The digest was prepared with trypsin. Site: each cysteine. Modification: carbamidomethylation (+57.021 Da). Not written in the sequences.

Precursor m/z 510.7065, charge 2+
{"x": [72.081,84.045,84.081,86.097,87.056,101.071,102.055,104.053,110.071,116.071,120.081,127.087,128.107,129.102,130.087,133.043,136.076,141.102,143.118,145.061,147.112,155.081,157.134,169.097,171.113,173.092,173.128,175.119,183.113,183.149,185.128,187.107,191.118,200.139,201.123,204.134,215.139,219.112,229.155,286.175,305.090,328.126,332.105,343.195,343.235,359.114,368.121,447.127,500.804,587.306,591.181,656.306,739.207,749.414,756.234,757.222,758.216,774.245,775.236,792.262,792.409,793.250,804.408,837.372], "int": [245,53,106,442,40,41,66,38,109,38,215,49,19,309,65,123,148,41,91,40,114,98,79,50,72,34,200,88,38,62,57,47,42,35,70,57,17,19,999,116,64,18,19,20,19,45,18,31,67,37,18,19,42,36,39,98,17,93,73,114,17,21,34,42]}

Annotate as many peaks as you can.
{"229.16": "y2 +PL", "286.18": "y3 +G", "343.20": "y4 +G", "145.06": "b2 +SG", "305.09": "b3 +C", "591.18": "b6 +NGD", "792.26": "b9 +SGG", "774.25": "b9-H2O", "775.24": "b9-NH3", "447.13": "internal-CNGD", "86.10": "immonium L/I", "87.06": "immonium N", "133.04": "immonium C(cam)"}

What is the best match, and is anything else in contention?
SGCNGDSGGPL
Estimated probability: 99%

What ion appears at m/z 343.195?
The ion at m/z 343.195 is y4, corresponding to the last 4 residues (GGPL), charge 1+.

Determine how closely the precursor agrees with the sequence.
The error is +0.6 ppm relative to the theoretical m/z of 510.7062.

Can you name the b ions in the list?
b2, b3, b6 and b9.